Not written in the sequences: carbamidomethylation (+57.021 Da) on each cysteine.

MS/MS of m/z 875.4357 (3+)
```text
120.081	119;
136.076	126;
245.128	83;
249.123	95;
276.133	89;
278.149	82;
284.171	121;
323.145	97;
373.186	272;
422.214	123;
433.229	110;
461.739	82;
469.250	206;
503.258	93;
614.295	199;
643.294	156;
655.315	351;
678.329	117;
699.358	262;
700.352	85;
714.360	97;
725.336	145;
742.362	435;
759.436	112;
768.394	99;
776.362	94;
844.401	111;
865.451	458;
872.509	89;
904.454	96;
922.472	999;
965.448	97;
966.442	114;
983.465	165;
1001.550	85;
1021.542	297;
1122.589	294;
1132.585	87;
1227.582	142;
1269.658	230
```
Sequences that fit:
#1 YRGQ(deam)HVPGSPFQFTVGPLGEGGAHK - 0.99
PTMs: deamidation on Q4
Chemical formula: C119H174N34O34
Calculated monoisotopic mass: 2623.2932 Da
Bonds covered: 13 of 24
Source protein: Filamin-C (FLNC, Q14315)
Position in protein: 2292-2316
Precursor neutral mass: 2623.285 Da
Stretches of unproven order: Y1-H5, P7-S9, P10-F11, G19-E20, G21-A23, H24-K25
Fragment assignments:
120.081 → imm(F)
136.076 → imm(Y)
245.128 → internal PF
249.123 → internal FT
276.133 → internal FQ
284.171 → y2
323.145 → internal GGAH
373.186 → internal PFQ
433.229 → y9²⁺
461.739 → y10²⁺
469.250 → y5
614.295 → b11²⁺
643.294 → b5
655.315 → y7
678.329 → b12²⁺
699.358 → y14²⁺
725.336 → b6-NH3
742.362 → b6
768.394 → y8
865.451 → y9
904.454 → y10-H2O
922.472 → y10
965.448 → b9-H2O
966.442 → b9-NH3
983.465 → b9
1021.542 → y11
1122.589 → y12
1227.582 → b11
1269.658 → y13

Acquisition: Species of origin: Homo sapiens. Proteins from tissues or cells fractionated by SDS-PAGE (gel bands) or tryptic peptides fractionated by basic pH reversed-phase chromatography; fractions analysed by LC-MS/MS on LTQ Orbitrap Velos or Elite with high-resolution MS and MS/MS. Sample conditions: clinical group: histologically normal; time: adult; material: spinal cord; extract: basic reversed-phase peptide fractionation; method: basic reversed-phase fractionation, LTQ Orbitrap Elite; fraction: 24. The proteins underwent trypsin digestion. Peptides were fragmented with HCD.